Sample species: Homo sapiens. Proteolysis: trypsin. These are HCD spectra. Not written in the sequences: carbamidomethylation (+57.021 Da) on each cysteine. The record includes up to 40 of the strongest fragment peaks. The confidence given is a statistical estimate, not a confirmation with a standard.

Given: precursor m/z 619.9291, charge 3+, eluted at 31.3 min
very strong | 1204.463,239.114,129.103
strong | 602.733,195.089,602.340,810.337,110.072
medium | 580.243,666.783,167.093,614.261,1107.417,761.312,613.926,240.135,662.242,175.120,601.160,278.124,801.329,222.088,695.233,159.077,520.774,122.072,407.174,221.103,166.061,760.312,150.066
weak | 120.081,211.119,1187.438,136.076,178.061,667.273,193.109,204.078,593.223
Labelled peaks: 667.273 = y_10^2+; 810.337 = y_13^2+ +TGQ; 239.114 = b_2 +TH; 129.103 = y_1-H2O; 1187.438 = y_9-H2O; 801.329 = y_13-H2O^2+; 221.103 = b_2-H2O; 211.119 = a_2; 613.926 = precursor-H2O^3+; 614.261 = precursor-NH3^3+; 110.072 = Imm-H; 136.076 = Imm-Y
Possible peptides: {"THTGQKPYECYECGK": "60%"}
Measured neutral mass: 1856.765 Da